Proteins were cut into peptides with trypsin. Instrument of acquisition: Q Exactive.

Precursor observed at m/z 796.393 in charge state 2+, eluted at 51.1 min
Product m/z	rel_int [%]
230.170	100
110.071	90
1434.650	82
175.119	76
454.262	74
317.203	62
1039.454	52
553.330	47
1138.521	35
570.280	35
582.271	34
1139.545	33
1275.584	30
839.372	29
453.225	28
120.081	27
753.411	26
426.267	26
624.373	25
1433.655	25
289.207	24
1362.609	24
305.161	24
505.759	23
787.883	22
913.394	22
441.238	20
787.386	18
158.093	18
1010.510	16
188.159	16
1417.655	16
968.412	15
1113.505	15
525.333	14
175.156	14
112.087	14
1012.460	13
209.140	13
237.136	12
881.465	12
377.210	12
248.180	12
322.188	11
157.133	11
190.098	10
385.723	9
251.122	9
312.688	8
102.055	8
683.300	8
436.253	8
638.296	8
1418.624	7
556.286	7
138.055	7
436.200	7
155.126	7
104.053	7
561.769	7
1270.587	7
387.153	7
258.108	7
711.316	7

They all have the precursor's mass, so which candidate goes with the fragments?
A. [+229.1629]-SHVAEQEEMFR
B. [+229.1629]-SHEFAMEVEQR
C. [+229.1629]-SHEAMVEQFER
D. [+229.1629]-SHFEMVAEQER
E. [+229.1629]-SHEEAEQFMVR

[+229.1629]-SHVAEQEEMFR, option A.

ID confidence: confident
Annotation: 102.06 = imm E; 104.05 = imm M; 110.07 = imm H; 112.09 = imm R-NH3; 120.08 = imm F; 158.09 = y(1)-NH3; 175.12 = y(1); 209.14 = internal-HV-CO; 230.17 = tag ion; 237.14 = internal-HV; 258.11 = internal-EQ; 289.21 = a(1); 305.16 = y(2)-NH3; 317.20 = b(1); 322.19 = y(2); 377.21 = b(5)++; 387.15 = internal-EQE; 426.27 = a(2); 436.20 = y(3)-NH3; 436.25 = b(2)-H2O; 441.24 = b(6)++; 453.23 = y(3); 454.26 = b(2); 505.76 = b(7)++; 525.33 = a(3); 553.33 = b(3); 561.77 = b(8)-NH3++; 570.28 = b(8)++; 582.27 = y(4); 624.37 = b(4); 638.30 = y(10)++; 711.32 = y(5); 753.41 = b(5); 787.39 = precursor-H2O++; 787.88 = precursor-NH3++; 839.37 = y(6); 881.47 = b(6); 968.41 = y(7); 1010.51 = b(7); 1039.45 = y(8); 1138.52 = y(9); 1139.55 = b(8); 1270.59 = b(9); 1275.58 = y(10); 1417.66 = b(10)